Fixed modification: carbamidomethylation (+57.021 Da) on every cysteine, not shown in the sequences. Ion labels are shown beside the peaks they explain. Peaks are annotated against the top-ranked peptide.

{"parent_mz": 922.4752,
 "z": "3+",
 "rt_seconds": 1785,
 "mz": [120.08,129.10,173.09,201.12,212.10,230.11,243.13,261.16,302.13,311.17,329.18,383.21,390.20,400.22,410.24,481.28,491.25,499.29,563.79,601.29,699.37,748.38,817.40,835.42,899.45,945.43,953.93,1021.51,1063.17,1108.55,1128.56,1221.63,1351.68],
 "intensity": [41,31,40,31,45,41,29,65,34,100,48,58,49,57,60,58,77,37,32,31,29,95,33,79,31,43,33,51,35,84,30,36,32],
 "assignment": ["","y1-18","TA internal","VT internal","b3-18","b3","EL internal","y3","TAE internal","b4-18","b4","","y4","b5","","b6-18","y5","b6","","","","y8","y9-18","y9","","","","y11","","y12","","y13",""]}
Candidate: AASVAVTDTQSLVTAELSVSSGTVTEGGK, probability 0.90
Modified residues: none; Theoretical neutral mass: 2764.3978 Da; Error: +2.2 ppm; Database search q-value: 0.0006; Precursor neutral mass: 2764.404 Da

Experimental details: Sample conditions: material: biological traces on historical clothing; extract: SDS-PAGE single band, trypsin digest. Digested with trypsin. Instrument of acquisition: Orbitrap Astral.